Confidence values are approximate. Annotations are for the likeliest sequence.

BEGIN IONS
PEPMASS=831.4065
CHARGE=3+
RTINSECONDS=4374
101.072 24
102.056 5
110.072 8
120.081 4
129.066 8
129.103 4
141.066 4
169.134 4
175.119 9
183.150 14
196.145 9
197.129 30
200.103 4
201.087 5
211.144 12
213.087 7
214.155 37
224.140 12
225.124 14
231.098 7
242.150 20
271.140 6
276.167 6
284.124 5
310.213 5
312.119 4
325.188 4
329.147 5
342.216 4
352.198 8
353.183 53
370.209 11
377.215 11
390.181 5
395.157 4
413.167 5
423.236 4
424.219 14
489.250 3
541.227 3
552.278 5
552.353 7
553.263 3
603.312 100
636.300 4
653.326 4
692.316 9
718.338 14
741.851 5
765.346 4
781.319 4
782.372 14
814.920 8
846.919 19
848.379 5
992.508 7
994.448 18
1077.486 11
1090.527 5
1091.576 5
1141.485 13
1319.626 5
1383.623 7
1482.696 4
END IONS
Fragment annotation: {"101.072": "a1", "102.056": "immonium E", "120.081": "immonium F", "175.119": "y1", "183.150": "internal PI-28", "200.103": "internal QA", "201.087": "internal AE", "211.144": "internal PI", "213.087": "internal DP", "214.155": "a2", "224.140": "b2-18", "225.124": "b2-17", "231.098": "internal ET", "242.150": "b2", "276.167": "y2", "310.213": "internal PIV", "329.147": "internal QAE", "342.216": "a3", "352.198": "b3-18", "353.183": "b3-17", "370.209": "b3", "377.215": "y3", "390.181": "internal K(+114.04)M(+15.99)", "423.236": "b4-18", "424.219": "b4-17", "489.250": "internal VK(+114.04)M(+15.99)", "552.278": "b5-18", "552.353": "internal PIVK(+114.04)", "553.263": "b5-17", "603.312": "y5", "653.326": "b6-18", "692.316": "y10^2", "718.338": "y6", "741.851": "y11^2", "782.372": "b7-18", "814.920": "y13-64^2", "846.919": "y13^2", "992.508": "b9-18", "994.448": "y8", "1077.486": "y9-64", "1091.576": "b10-18", "1141.485": "y9", "1319.626": "y10-64", "1383.623": "y10", "1482.696": "y11"}
Putative IDs:
1) QLQAETEPIVK(+114.04)M(+15.99)FEDPETTR, 0.99
Modifications: a diglycine remnant of ubiquitin on K11 and oxidation on M12
Precursor error: +3.0 ppm
Intensity explained: 82%
Bond coverage: 12 of 19
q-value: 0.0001
Protein: Eukaryotic translation initiation factor 3 subunit E (EIF3E, P60228)
Taxon: Homo sapiens
Precursor neutral mass: 2491.198 Da

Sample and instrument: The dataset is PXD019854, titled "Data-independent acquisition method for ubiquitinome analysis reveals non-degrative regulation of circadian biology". Derived from Homo sapiens. The protein sample was treated with trypsin for digestion. Spectra were recorded on Q Exactive using HCD fragmentation.